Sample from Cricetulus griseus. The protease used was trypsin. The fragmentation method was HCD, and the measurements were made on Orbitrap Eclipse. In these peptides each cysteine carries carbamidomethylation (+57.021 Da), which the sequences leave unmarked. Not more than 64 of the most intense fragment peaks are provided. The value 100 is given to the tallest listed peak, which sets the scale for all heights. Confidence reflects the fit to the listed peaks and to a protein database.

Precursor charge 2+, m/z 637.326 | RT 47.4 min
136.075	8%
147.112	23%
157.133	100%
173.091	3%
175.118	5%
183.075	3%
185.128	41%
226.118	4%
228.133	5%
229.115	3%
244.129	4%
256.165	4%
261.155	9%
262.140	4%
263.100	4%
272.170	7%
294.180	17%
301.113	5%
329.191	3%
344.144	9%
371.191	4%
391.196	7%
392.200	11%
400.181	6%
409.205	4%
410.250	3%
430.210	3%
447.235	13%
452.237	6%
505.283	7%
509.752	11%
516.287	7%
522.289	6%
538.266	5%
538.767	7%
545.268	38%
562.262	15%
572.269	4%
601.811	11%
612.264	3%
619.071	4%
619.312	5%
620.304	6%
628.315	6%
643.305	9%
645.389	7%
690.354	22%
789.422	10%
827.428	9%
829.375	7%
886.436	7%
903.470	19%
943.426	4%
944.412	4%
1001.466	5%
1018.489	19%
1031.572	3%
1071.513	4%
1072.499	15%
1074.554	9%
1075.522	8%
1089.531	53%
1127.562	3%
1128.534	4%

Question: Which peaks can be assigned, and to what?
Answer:
- 147.11: y1
- 157.13: a2
- 185.13: b2
- 244.13: y2-NH3
- 256.17: b3
- 261.16: y2
- 301.11: internal ADN
- 371.19: b4
- 400.18: internal ADNV
- 430.21: y3-NH3
- 447.24: y3
- 452.24: y7++
- 509.75: y8++
- 545.27: y9++
- 562.26: y4
- 601.81: y10++
- 690.35: y5
- 789.42: y6
- 827.43: b8
- 886.44: y7-NH3
- 903.47: y7
- 1001.47: y8-NH3
- 1018.49: y8
- 1071.51: y9-H2O
- 1072.50: y9-NH3
- 1089.53: y9

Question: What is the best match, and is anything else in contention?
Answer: AIADNVKDWNK
Confidence: 0.99

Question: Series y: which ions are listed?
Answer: y1, y2, y3, y4, y5, y6, y7, y8, y9 and y10.

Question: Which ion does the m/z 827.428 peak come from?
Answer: m/z 827.428 is assigned as b8, that is, the first 8 residues (AIADNVKD), charge 1+.

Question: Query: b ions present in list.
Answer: b2, b3, b4 and b8.